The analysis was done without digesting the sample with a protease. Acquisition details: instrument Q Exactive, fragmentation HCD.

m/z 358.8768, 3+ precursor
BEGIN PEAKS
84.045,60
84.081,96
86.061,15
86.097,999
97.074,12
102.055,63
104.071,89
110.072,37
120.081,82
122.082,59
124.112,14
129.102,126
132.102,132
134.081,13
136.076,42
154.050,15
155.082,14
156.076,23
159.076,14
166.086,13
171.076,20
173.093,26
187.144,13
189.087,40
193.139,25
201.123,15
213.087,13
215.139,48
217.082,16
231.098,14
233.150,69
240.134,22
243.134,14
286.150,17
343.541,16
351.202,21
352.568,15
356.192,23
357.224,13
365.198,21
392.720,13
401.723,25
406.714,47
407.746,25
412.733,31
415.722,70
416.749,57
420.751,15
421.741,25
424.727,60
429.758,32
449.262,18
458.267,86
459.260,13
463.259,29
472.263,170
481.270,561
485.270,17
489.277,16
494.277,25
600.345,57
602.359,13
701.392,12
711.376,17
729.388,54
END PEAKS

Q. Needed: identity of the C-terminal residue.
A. Leucine or isoleucine, symbol L/I.

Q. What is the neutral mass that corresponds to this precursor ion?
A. 1073.609 Da = 3 × (m/z − 1.00728).

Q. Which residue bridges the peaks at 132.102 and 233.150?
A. Gap of 101.048 observed, consistent with residue mass 101.048 for threonine (T).

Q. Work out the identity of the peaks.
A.
Imm-E-H2O: 84.045
Imm-K-NH3: 84.081
Imm-L/I: 86.097
Imm-E: 102.055
y1+: 132.102
int(ET-H2O): 213.087
a2+: 215.139
int(ET): 231.098
y2+: 233.150
b2+: 243.134
int(ER): 286.150
y7-H2O++: 407.746
b7-H2O++: 412.733
y7++: 416.749
b7++: 421.741
b8-H2O++: 463.259
b8++: 472.263
y8++: 481.270

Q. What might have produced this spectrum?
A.
  IERVSKETL	secure

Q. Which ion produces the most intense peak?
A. Peak m/z 86.097 -> Imm-L/I: the immonium ion of leucine or isoleucine.

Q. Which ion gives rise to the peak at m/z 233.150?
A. What appears at m/z 233.150 is y2+, namely the last 2 residues (TL), charge 1+.

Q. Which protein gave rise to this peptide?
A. CLIP-associating protein 2 (CLASP2, O75122), residues 1206 to 1214.

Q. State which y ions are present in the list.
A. y1, y2, y7 and y8.